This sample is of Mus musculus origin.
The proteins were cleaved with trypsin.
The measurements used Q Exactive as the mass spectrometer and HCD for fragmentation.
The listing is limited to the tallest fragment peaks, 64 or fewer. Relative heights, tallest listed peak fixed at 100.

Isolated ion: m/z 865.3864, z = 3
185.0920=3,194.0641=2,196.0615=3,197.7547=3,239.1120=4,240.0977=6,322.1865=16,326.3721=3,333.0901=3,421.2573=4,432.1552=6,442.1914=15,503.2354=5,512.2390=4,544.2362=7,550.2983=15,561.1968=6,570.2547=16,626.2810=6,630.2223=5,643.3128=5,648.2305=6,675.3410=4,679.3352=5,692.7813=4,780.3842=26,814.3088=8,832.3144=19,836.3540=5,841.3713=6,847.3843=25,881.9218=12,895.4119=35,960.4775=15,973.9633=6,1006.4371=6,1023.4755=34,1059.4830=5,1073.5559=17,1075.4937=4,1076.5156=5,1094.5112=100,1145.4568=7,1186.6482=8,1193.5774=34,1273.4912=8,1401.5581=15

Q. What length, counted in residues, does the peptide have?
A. Peptide length = 23 residues.

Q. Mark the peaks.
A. y2 +FR at 322.1865 | y3 +V at 421.2573 | y4 +E at 550.2983 | y5 +E at 679.3352 | y6 +T at 780.3842 | y7 +D at 895.4119 | y8 +Q at 1023.4755 | y8^2+ at 512.2390 | y9 +A at 1094.5112 | y10 +V at 1193.5774 | y15^2+ at 881.9218 | y17^2+ +PS at 973.9633 | b4 at 432.1552 | b5 +E at 561.1968 | b6 +S at 648.2305 | b8 +PS at 832.3144 | b11 +PSE at 1145.4568 | b12 +Q at 1273.4912 | b13 +Q at 1401.5581 | y8-NH3 at 1006.4371 | y8-H2O^2+ at 503.2354 | y9-H2O at 1076.5156 | b6-H2O at 630.2223 | b8-H2O at 814.3088 | internal-SP at 185.0920 | internal-PSEQ at 442.1914 | internal-PSEQQ at 570.2547 | internal-PSPSEQ at 626.2810

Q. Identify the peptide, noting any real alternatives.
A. VGC[Carbamidomethyl]DESPSPSEQQVAQDTEEVFR 99%

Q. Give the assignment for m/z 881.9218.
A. The peak at m/z 881.9218 is assigned to y15^2+, which represents the last 15 residues (PSEQQVAQDTEEVFR), charge 2+.

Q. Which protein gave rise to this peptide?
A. Bcl-2 homologous antagonist/killer (Bak1, O08734), residues 12 to 34.

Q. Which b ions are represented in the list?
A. b4, b5, b6, b8, b11, b12 and b13.